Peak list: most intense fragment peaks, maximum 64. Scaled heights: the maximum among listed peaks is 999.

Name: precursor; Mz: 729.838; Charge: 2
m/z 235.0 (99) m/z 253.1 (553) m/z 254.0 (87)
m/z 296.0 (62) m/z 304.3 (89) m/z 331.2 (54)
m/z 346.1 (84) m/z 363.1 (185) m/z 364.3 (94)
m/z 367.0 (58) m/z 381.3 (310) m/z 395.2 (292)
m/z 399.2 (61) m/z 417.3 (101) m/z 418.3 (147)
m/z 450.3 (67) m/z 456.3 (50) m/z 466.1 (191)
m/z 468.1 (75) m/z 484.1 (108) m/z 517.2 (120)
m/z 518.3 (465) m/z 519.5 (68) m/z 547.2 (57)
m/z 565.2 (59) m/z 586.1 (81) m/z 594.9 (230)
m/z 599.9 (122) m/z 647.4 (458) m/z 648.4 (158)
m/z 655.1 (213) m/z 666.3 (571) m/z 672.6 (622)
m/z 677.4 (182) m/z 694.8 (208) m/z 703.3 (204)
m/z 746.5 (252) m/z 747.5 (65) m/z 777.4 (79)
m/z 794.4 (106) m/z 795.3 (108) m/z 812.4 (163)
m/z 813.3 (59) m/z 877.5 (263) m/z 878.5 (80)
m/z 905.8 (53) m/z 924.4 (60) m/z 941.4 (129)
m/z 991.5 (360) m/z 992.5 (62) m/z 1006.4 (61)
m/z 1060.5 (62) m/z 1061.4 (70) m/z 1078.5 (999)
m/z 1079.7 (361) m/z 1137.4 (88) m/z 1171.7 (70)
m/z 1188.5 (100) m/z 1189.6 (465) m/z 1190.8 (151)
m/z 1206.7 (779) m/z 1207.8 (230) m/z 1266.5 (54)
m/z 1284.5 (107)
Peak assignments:
- 304.3: y2
- 417.3: y3
- 518.3: y4
- 647.4: y5
- 746.5: y6
- 877.5: y7
- 991.5: y8
- 1078.5: y9
- 1206.7: y10
- 672.6: y11++
- 253.1: b2
- 381.3: b3
- 468.1: b4
- 812.4: b7
- 941.4: b8
- 1284.5: b11
- 399.2: y3-H2O
- 1060.5: y9-H2O
- 1189.6: y10-NH3
- 594.9: y10-H2O++
- 363.1: b3-H2O
- 450.3: b4-H2O
- 565.2: b5-NH3
- 794.4: b7-H2O
- 795.3: b7-NH3
- 924.4: b8-NH3
- 1266.5: b11-H2O
- 519.5: y4 13C
- 648.4: y5 13C
- 747.5: y6 13C
- 813.3: b7 13C
- 878.5: y7 13C
- 992.5: y8 13C
- 1079.7: y9 13C
- 1190.8: y10-NH3 13C
- 1207.8: y10 13C
Call: DHQSNMVETLER
Chance of being right: 0.99
Other contenders: none in contention
Theoretical neutral mass: 1457.6569 Da
Protein: DNA-binding transcriptional activator AdeR (adeR, P71073)
Position in protein: 354-365
Organism: Bacillus subtilis
Observed mass: 1457.661 Da
Order taken from the database: none

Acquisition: Sample organism: Bacillus subtilis subsp. subtilis str. 168. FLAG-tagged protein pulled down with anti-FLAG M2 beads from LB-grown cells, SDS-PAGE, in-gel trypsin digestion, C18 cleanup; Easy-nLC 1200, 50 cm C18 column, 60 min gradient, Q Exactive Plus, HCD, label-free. enzyme=trypsin. The mass spectrometer was Q Exactive Plus. Fragment masses are of low resolution, good to about 0.5 m/z.